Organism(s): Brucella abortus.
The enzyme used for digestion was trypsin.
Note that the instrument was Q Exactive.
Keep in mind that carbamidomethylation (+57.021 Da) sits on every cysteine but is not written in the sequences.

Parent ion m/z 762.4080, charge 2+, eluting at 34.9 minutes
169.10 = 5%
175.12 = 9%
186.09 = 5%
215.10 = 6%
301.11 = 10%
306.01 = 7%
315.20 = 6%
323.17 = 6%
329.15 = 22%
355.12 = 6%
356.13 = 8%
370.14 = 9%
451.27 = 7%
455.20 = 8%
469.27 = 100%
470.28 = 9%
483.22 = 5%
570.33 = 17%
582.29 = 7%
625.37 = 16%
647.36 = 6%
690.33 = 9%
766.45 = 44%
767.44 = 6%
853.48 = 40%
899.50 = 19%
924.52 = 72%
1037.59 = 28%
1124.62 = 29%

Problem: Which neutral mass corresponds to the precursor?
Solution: That works out to 1522.801 Da: (m/z − 1.00728) × 2.

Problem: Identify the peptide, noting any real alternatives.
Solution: VDNASIASPVTPGPAK
Assignment confidence: 99%

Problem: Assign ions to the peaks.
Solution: 469.27 [y5], 924.52 [y10], 766.45 [y8], 853.48 [y9], 1124.62 [y12], 1037.59 [y11], 329.15 [b3], 570.33 [y6], 301.11 [int. DNA], 582.29 [b6-H2O], 215.10 [b2], 323.17 [int. PGPA], 315.20 [y3], 169.10 [int. PA], 186.09 [int. NA]

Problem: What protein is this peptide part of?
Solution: LysM domain protein (BruAb1_0463, Q57ES6), residues 36 to 51.

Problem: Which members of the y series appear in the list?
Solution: y3, y5, y6, y8, y9, y10, y11 and y12.